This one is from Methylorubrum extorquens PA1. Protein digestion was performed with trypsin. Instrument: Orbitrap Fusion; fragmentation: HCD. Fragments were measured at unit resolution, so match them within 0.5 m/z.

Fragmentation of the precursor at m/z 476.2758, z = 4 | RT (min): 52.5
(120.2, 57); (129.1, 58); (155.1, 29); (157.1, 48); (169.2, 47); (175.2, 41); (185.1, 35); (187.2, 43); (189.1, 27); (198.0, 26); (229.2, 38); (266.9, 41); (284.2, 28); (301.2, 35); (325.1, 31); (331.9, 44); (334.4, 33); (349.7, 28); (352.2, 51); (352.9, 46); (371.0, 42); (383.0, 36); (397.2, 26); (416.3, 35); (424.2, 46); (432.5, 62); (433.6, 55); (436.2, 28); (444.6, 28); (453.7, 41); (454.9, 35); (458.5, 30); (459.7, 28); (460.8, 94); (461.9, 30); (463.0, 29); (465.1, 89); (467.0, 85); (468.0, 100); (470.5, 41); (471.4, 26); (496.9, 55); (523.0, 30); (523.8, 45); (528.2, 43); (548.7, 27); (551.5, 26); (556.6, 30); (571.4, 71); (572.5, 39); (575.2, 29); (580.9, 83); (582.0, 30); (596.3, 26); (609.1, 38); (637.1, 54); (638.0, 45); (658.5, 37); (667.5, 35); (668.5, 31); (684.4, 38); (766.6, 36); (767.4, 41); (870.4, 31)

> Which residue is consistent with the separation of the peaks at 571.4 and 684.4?
The two peaks differ by 113.0; this matches leucine or isoleucine (L/I), residue mass 113.1.

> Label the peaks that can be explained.
460.8 y9++, 571.4 b5, 129.1 a1, 120.2 imm(F), 424.2 b4, 175.2 y1, 684.4 b6, 766.6 y7, 667.5 y6, 325.1 b3, 444.6 y13+++, 596.3 y5

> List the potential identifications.
#1 RPAVFLANLGPVAVHNAR [99%]

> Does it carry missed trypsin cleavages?
No missed cleavages.

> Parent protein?
Methylmalonyl-CoA beta subunit (mcmB, A0A2N9ARV5), residues 507 to 524 (not unique: other genes encoding it, 1).